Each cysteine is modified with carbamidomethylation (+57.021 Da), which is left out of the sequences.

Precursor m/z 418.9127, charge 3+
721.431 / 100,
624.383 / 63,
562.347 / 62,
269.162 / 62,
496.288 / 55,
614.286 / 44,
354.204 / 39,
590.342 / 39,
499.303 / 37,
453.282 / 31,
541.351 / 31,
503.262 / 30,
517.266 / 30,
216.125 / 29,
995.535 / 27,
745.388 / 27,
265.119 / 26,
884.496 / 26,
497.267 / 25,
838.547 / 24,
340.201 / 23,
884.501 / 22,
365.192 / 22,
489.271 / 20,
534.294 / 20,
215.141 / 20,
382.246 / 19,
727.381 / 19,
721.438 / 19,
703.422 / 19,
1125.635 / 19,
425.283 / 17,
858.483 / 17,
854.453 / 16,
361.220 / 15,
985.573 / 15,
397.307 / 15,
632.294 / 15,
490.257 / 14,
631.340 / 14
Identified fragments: 269.16 y2 | 382.25 y3 | 496.29 y4 | 624.38 y5 | 721.44 y6 | 361.22 y6++ | 884.50 y7 | 534.29 b4 | 631.34 b5 | 995.54 y8-H2O | 354.20 b3-NH3 | 517.27 b4-NH3 | 340.20 internal PKN | 365.19 internal NIH | 453.28 internal PKNI | 503.26 internal YPKN | 590.34 internal PKNIH
Best candidate: KIEYPKNIHL
How sure: high, 99%
Modified residues: none
Chemical formula: C59H95N15O15
Bonds covered: 6 of 9
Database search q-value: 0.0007
Order not fixed by the main ion series: K1-E3, H9-L10

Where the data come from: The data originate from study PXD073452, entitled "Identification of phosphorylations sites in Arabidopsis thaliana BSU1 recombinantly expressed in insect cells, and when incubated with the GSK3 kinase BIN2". The sample analysed here came from Arabidopsis thaliana. Enzymatic digestion was performed using chymotrypsin.